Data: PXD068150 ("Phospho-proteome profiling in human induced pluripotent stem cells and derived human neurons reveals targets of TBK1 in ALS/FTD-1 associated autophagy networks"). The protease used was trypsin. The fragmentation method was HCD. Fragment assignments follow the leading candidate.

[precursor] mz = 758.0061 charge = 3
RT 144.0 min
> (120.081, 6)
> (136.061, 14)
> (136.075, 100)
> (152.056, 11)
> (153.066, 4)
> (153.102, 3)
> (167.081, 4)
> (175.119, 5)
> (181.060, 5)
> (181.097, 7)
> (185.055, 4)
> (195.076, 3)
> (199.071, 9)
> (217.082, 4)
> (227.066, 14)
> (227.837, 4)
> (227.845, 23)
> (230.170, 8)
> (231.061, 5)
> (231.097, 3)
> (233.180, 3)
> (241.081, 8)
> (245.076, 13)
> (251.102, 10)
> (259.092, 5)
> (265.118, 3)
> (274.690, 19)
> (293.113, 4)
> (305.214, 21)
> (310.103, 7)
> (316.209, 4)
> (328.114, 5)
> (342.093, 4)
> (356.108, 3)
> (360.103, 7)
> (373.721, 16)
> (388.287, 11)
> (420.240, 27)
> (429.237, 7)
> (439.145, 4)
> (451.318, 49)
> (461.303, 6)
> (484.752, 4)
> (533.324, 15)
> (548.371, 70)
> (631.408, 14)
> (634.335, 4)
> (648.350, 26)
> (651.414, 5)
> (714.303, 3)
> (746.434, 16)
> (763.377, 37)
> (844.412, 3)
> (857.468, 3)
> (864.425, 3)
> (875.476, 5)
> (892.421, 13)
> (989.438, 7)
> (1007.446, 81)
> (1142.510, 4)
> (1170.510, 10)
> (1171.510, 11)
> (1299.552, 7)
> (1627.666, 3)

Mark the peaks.
451.318 y1+
548.371 y2+
274.690 y2++
844.412 y4+
420.240 b1+
533.324 b2+
648.350 b3+
763.377 b4+
892.421 b5+
1007.446 b6+
1170.510 b7+
1299.552 b8+
631.408 y3-H3PO4+
316.209 y3-H3PO4++
746.434 y4-H3PO4+
373.721 y4-H3PO4++
875.476 y5-H3PO4+
989.438 b6-H2O+
864.425 a5+
1142.510 a7+
217.082 internal-DE-CO
227.066 internal-DE-H2O
231.061 internal-DD
231.097 internal-EE-CO
241.081 internal-EE-H2O
245.076 internal-DE
259.092 internal-EE
265.118 internal-YE-CO
293.113 internal-YE
342.093 internal-DDE-H2O
360.103 internal-DDE
136.075 immonium Y
305.214 intact tag
1171.510 b7+ M+1

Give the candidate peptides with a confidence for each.
[+304.2071]-DLDDEDYEEDT[+79.9663]PK[+304.2071] 0.99

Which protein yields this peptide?
Zinc finger protein ubi-d4 (DPF2, Q92785), residues 166 to 178.

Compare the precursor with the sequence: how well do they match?
By calculation the m/z is 758.0061, which means an error of 0.0 ppm.

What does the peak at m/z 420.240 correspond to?
The ion b1+ accounts for m/z 420.240: the first residue (D), charge 1+.